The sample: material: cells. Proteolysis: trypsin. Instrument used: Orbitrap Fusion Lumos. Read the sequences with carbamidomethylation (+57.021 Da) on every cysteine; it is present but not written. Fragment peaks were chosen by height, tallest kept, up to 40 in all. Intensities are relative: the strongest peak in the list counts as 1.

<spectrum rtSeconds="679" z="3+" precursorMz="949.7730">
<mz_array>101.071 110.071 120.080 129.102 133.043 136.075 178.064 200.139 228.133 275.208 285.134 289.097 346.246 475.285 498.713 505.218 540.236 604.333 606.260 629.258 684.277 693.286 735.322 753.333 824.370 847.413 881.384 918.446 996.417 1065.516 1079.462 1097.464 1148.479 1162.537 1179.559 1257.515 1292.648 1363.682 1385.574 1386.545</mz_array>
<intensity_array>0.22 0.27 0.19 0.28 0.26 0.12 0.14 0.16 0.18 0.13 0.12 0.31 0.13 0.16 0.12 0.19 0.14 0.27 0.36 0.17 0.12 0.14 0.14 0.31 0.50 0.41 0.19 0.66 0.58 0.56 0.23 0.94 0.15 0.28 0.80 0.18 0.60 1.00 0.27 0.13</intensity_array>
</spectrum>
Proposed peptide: GYFHTFAGDTCQVALNFANEEEAKK (0.99)
Monoisotopic mass: 2846.2970 Da
Share of listed intensity explained: 95%
Bonds covered: 19 of 24
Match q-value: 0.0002
Precursor neutral mass: 2846.297 Da
Fragment assignments: 101.071 -> imm(Q), 110.071 -> imm(H), 120.080 -> imm(F), 129.102 -> y1-H2O, 133.043 -> imm(C(cam)), 136.075 -> imm(Y), 200.139 -> internal AK, 228.133 -> internal QV, 275.208 -> y2, 285.134 -> internal FH, 289.097 -> internal CQ, 346.246 -> y3, 475.285 -> y4, 498.713 -> b9²⁺, 505.218 -> b4, 540.236 -> b10-H2O²⁺, 604.333 -> y5, 606.260 -> b5, 629.258 -> b11²⁺, 684.277 -> b12-H2O²⁺, 693.286 -> b12²⁺, 735.322 -> b6-H2O, 753.333 -> b6, 824.370 -> b7, 847.413 -> y7, 881.384 -> b8, 918.446 -> y8, 996.417 -> b9, 1065.516 -> y9, 1079.462 -> b10-H2O, 1097.464 -> b10, 1162.537 -> y10-NH3, 1179.559 -> y10, 1292.648 -> y11, 1363.682 -> y12, 1385.574 -> b12